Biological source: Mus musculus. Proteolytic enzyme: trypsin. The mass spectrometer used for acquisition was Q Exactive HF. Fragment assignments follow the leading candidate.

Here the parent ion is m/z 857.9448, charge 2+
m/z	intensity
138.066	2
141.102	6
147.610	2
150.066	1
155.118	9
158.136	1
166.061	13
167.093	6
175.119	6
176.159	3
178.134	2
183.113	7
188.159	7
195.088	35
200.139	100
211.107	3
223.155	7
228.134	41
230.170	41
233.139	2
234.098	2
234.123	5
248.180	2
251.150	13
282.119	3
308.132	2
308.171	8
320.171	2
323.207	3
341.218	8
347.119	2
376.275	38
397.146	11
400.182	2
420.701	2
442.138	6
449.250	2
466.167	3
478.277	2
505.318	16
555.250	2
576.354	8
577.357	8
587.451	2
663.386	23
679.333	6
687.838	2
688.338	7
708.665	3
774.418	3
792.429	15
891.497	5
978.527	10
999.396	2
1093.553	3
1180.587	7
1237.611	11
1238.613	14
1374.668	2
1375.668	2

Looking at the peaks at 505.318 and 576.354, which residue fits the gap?
The peaks are 71.036 apart, matching alanine (A) with residue mass 71.037.

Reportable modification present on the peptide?
Yes. Modification list: a TMT 6/10/11-plex tag on K14.

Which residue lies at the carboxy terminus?
Lysine, written K.

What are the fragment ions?
y(1)+ at 376.28; y(2)+ at 505.32; y(3)+ at 576.35; y(4)+ at 663.39; y(5)+ at 792.43; y(6)+ at 891.50; y(7)+ at 978.53; y(8)+ at 1093.55; y(9)+ at 1180.59; y(10)+ at 1237.61; y(11)+ at 1374.67; y(11)++ at 687.84; b(2)+ at 228.13; b(3)+ at 341.22; b(4)+ at 478.28; y(5)-H2O+ at 774.42; b(2)-NH3+ at 211.11; b(3)-H2O+ at 323.21; a(2)+ at 200.14; internal HG-CO at 167.09; internal HG at 195.09; internal IH-CO at 223.16; internal IH at 251.15; internal HGS at 282.12; internal IHG at 308.17; internal GSDS at 347.12; internal HGSD at 397.15; whole tag at 230.17; y(10)+ M+1 at 1238.61; y(11)+ M+1 at 1375.67

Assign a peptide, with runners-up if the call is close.
NIIHGSDSVESAEK[+229.1629] (firm)

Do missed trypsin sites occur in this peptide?
The peptide contains none.

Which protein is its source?
Nucleoside diphosphate kinase B (Nme2, Q01768), residues 115 to 128 (other genes whose proteins hold it: 1).

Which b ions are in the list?
b2, b3 and b4.